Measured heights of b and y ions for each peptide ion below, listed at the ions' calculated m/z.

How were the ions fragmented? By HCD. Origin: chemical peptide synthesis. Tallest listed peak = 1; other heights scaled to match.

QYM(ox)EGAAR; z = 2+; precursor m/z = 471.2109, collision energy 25
175.119 / 0.30 "y1"
246.156 / 0.26 "y2"
292.129 / 0.25 "b2"
325.650 / 0.30 "y6^2"
374.215 / 0.98 "y4"
407.182 / 0.16 "y7^2"
503.257 / 1.00 "y5"
650.293 / 0.77 "y6"

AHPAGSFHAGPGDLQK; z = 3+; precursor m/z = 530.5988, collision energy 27
147.113 / 0.02 "y1"
209.103 / 0.46 "b2"
275.171 / 0.01 "y2"
388.255 / 0.03 "y3"
403.191 / 0.03 "b8^2"
438.709 / 0.01 "b9^2"
461.741 / 0.01 "y9^2"
467.220 / 0.01 "b10^2"
535.275 / 0.01 "y10^2"
578.791 / 0.01 "y11^2"
601.771 / 0.01 "b13^2"
607.302 / 0.04 "y12^2"
642.820 / 0.04 "y13^2"
657.357 / 0.02 "y6"
658.313 / 0.01 "b14^2"
668.315 / 0.04 "b7"
691.347 / 1.00 "y14^2"
714.378 / 0.07 "y7"
722.342 / 0.01 "b15^2"
785.415 / 0.06 "y8"
922.474 / 0.03 "y9"
1069.542 / 0.01 "y10"

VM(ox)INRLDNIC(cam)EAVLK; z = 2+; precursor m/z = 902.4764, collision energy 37
147.113 / 0.90 "y1"
247.111 / 0.22 "b2"
260.197 / 1.00 "y2"
359.265 / 0.25 "y3"
430.302 / 0.23 "y4"
486.750 / 0.46 "b8^2"
543.292 / 0.24 "b9^2"
623.308 / 0.07 "b10^2"
630.339 / 0.06 "b5"
719.376 / 0.05 "y6"
743.423 / 0.08 "b6"
858.450 / 0.32 "b7"
972.493 / 0.50 "b8"
1085.577 / 0.61 "b9"
1374.650 / 0.08 "b11"
1445.688 / 0.14 "b12"

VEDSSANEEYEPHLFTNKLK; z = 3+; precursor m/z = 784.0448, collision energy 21
147.113 / 0.01 "y1"
229.118 / 0.66 "b2"
260.197 / 0.01 "y2"
344.145 / 0.19 "b3"
431.177 / 0.08 "b4"
518.209 / 0.04 "b5"
549.327 / 0.12 "y9^2"
589.246 / 0.05 "b6"
603.382 / 0.01 "y5"
613.848 / 0.05 "y10^2"
695.380 / 0.08 "y11^2"
703.289 / 0.02 "b7"
744.300 / 0.01 "b13^2"
750.451 / 0.02 "y6"
759.901 / 0.10 "y12^2"
800.842 / 0.01 "b14^2"
824.422 / 0.11 "y13^2"
832.332 / 0.01 "b8"
881.444 / 0.28 "y14^2"
916.963 / 0.25 "y15^2"
960.479 / 0.23 "y16^2"
1003.995 / 0.24 "y17^2"
1061.508 / 1.00 "y18^2"
1097.647 / 0.03 "y9"
1126.029 / 0.15 "y19^2"
1253.480 / 0.01 "b11"

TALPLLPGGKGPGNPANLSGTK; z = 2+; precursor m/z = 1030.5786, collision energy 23
173.092 / 0.02 "b2"
286.176 / 0.05 "b3"
305.182 / 0.05 "y3"
383.229 / 0.04 "b4"
392.214 / 0.06 "y4"
496.313 / 0.27 "b5"
505.298 / 0.04 "y5"
609.397 / 0.60 "b6"
619.341 / 0.03 "y6"
690.378 / 0.01 "y7"
706.450 / 0.02 "b7"
726.384 / 0.34 "y16^2"
763.471 / 0.02 "b8"
782.926 / 0.11 "y17^2"
787.431 / 0.12 "y8"
820.493 / 0.02 "b9"
887.994 / 1.00 "y19^2"
944.536 / 0.14 "y20^2"
948.588 / 0.04 "b10"
957.526 / 0.02 "b21^2"
1005.609 / 0.04 "b11"
1055.548 / 0.06 "y11"
1112.569 / 0.15 "y12"
1240.664 / 0.02 "y13"
1273.726 / 0.05 "b14"
1297.686 / 0.03 "y14"
1354.707 / 0.03 "y15"
1451.760 / 0.94 "y16"
1564.844 / 0.04 "y17"
1668.943 / 0.02 "b18"
1774.981 / 0.04 "y19"

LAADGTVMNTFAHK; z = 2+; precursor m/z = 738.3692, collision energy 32
147.113 / 0.19 "y1"
185.128 / 0.99 "b2"
256.166 / 0.18 "b3"
284.172 / 0.42 "y2"
355.209 / 0.22 "y3"
371.193 / 0.13 "b4"
424.708 / 0.03 "y7^2"
428.214 / 0.02 "b5"
474.242 / 0.05 "y8^2"
502.277 / 0.19 "y4"
524.766 / 0.03 "y9^2"
529.262 / 0.03 "b6"
553.277 / 0.11 "y10^2"
603.325 / 0.18 "y5"
610.790 / 0.11 "y11^2"
646.309 / 0.17 "y12^2"
681.827 / 0.09 "y13^2"
717.368 / 0.40 "y6"
848.408 / 1.00 "y7"
947.477 / 0.62 "y8"
1048.524 / 0.23 "y9"
1105.546 / 0.46 "y10"
1220.573 / 0.39 "y11"
1291.610 / 0.43 "y12"
1362.647 / 0.10 "y13"

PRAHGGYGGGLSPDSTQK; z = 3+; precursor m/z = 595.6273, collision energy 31
147.113 / 0.23 "y1"
260.143 / 0.09 "b5^2"
288.654 / 0.18 "b6^2"
338.169 / 0.35 "y6^2"
370.185 / 0.25 "b7^2"
381.685 / 0.17 "y7^2"
398.696 / 0.39 "b8^2"
427.207 / 0.29 "b9^2"
455.718 / 0.87 "b10^2"
462.257 / 0.17 "b4"
463.251 / 0.23 "y4"
512.260 / 0.46 "b11^2"
555.776 / 0.42 "b12^2"
576.300 / 0.19 "b6"
578.278 / 0.23 "y5"
662.312 / 0.13 "y14^2"
675.331 / 1.00 "y6"
739.363 / 0.12 "b7"
762.363 / 0.66 "y7"
796.385 / 0.13 "b8"
853.406 / 0.12 "b9"
875.447 / 0.11 "y8"
910.428 / 0.25 "b10"
989.490 / 0.18 "y10"
1023.512 / 0.13 "b11"
1046.511 / 0.18 "y11"

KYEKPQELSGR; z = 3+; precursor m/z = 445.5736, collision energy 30
175.119 / 0.13 "y1"
232.140 / 0.05 "y2"
319.172 / 0.10 "y3"
393.709 / 0.20 "y7^2"
421.208 / 0.07 "b3"
432.257 / 0.11 "y4"
457.756 / 0.28 "y8^2"
522.278 / 0.22 "y9^2"
561.299 / 0.17 "y5"
603.809 / 1.00 "y10^2"
689.358 / 0.04 "y6"
786.410 / 0.48 "y7"
914.505 / 0.03 "y8"

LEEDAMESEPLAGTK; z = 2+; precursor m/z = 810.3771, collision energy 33
147.113 / 0.12 "y1"
243.134 / 0.65 "b2"
248.160 / 0.05 "y2"
305.182 / 0.23 "y3"
372.177 / 0.09 "b3"
376.219 / 0.28 "y4"
487.203 / 0.12 "b4"
489.303 / 0.05 "y5"
558.241 / 0.06 "b5"
586.356 / 1.00 "y6"
689.281 / 0.05 "b6"
715.398 / 0.12 "y7"
802.430 / 0.58 "y8"
931.473 / 0.51 "y9"
1062.514 / 0.46 "y10"
1133.551 / 0.25 "y11"
1248.578 / 0.21 "y12"
1377.620 / 0.18 "y13"
1506.663 / 0.03 "y14"

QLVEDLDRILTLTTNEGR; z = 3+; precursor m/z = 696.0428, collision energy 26
175.119 / 0.03 "y1"
232.140 / 0.06 "y2"
242.150 / 0.26 "b2"
339.164 / 0.05 "y6^2"
341.218 / 0.12 "b3"
361.183 / 0.02 "y3"
395.706 / 0.02 "y7^2"
446.230 / 0.02 "y8^2"
475.226 / 0.10 "y4"
541.796 / 0.09 "b9^2"
576.274 / 0.29 "y5"
598.338 / 0.08 "b10^2"
637.365 / 0.07 "y11^2"
648.862 / 0.05 "b11^2"
677.321 / 0.60 "y6"
694.878 / 0.14 "y12^2"
751.420 / 0.16 "y13^2"
790.405 / 0.23 "y7"
808.934 / 0.28 "y14^2"
873.455 / 0.75 "y15^2"
891.453 / 0.43 "y8"
922.989 / 1.00 "y16^2"
979.531 / 0.09 "y17^2"
1004.537 / 0.07 "y9"
1117.621 / 0.02 "y10"
1195.668 / 0.02 "b10"

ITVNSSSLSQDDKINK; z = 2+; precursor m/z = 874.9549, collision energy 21
261.156 / 0.53 "y2"
374.240 / 0.23 "y3"
502.335 / 0.31 "y4"
515.282 / 0.13 "b5"
718.355 / 0.72 "y13^2"
732.389 / 0.16 "y6"
744.881 / 0.15 "b14^2"
767.889 / 1.00 "y14^2"
801.902 / 0.15 "b15^2"
818.413 / 0.40 "y15^2"
860.447 / 0.25 "y7"
947.479 / 0.61 "y8"
1060.563 / 0.15 "y9"
1147.595 / 0.36 "y10"
1234.627 / 0.40 "y11"
1247.575 / 0.23 "b12"
1321.659 / 0.40 "y12"
1435.702 / 0.36 "y13"
1488.754 / 0.48 "b14"

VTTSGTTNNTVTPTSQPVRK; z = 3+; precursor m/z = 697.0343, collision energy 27
147.113 / 0.01 "y1"
201.123 / 0.36 "b2"
302.171 / 0.08 "b3"
303.214 / 0.01 "y2"
456.767 / 0.07 "y8^2"
499.335 / 0.06 "y4"
507.291 / 0.06 "y9^2"
556.825 / 0.01 "y10^2"
607.349 / 0.01 "y11^2"
627.394 / 0.01 "y5"
664.370 / 0.02 "y12^2"
714.426 / 0.02 "y6"
721.392 / 0.04 "y13^2"
771.915 / 0.04 "y14^2"
815.473 / 0.01 "y7"
822.439 / 0.01 "y15^2"
850.950 / 0.04 "y16^2"
876.406 / 0.01 "b9"
894.466 / 0.27 "y17^2"
912.526 / 0.19 "y8"
944.990 / 1.00 "y18^2"
977.453 / 0.02 "b10"
1013.574 / 0.12 "y9"
1112.642 / 0.04 "y10"
1213.690 / 0.02 "y11"
1327.733 / 0.01 "y12"

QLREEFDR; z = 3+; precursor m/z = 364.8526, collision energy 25
175.119 / 0.64 "y1"
219.111 / 0.11 "y3^2"
264.150 / 0.02 "b4^2"
290.146 / 1.00 "y2"
398.251 / 0.01 "b3"
426.204 / 0.43 "y6^2"
437.214 / 0.95 "y3"
459.719 / 0.08 "b7^2"
482.746 / 0.55 "y7^2"
527.294 / 0.02 "b4"
566.257 / 0.14 "y4"
656.336 / 0.02 "b5"
695.299 / 0.05 "y5"
918.432 / 0.01 "b7"

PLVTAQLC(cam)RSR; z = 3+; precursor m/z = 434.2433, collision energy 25
175.119 / 0.01 "y1"
211.144 / 0.15 "b2"
262.151 / 0.01 "y2"
289.645 / 0.01 "y4^2"
310.213 / 0.02 "b3"
410.216 / 0.01 "y6^2"
411.260 / 0.01 "b4"
445.735 / 0.04 "y7^2"
496.259 / 0.28 "y8^2"
545.793 / 1.00 "y9^2"
602.335 / 0.54 "y10^2"